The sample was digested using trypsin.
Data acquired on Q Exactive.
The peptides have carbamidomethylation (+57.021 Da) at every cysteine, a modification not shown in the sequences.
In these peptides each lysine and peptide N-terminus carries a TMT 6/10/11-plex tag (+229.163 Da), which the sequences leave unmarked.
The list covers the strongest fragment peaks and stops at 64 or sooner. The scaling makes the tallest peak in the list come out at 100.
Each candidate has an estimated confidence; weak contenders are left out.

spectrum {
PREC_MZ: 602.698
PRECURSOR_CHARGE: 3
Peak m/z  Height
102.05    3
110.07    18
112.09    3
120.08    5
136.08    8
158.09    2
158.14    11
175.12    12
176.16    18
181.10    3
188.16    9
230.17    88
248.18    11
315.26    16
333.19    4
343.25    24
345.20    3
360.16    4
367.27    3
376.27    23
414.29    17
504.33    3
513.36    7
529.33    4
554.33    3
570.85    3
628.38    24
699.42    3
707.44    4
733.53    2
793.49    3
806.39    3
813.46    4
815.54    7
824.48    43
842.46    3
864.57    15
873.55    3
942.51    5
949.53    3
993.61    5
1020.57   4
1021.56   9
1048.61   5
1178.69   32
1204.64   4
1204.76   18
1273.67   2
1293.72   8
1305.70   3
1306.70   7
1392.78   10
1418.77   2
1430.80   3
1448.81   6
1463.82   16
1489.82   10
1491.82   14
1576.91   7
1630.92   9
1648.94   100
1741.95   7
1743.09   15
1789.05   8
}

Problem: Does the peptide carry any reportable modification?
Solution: No, there is none to report.

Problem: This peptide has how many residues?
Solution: Its length is 10 residues.

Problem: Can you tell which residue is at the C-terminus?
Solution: Lysine (K).

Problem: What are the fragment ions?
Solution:
| m/z | ion |
|---|---|
| 376.27 | y1+ +K |
| 733.53 | y2+ +K |
| 367.27 | y2++ |
| 864.57 | y3+ +M |
| 993.61 | y4+ +E |
| 554.33 | y5++ +N |
| 1178.69 | y6+ +A |
| 1293.72 | y7+ +D |
| 1392.78 | y8+ +V |
| 1463.82 | y9+ +A |
| 343.25 | b1+ +L |
| 414.29 | b2+ +A |
| 513.36 | b3+ +V |
| 628.38 | b4+ +D |
| 699.42 | b5+ +A |
| 813.46 | b6+ +N |
| 942.51 | b7+ +E |
| 1430.80 | b9+ +MK |
| 315.26 | a1+ |
| 102.05 | imm E |
| 230.17 | tag ion |

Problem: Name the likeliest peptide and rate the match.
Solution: LAVDANEMKK
Match confidence: firm
Could also be: -

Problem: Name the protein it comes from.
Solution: Hemicentin-1-like von Willebrand factor A domain-containing protein (NEMVEDRAFT_v1g242345, A7S2A9), residues 120 to 129.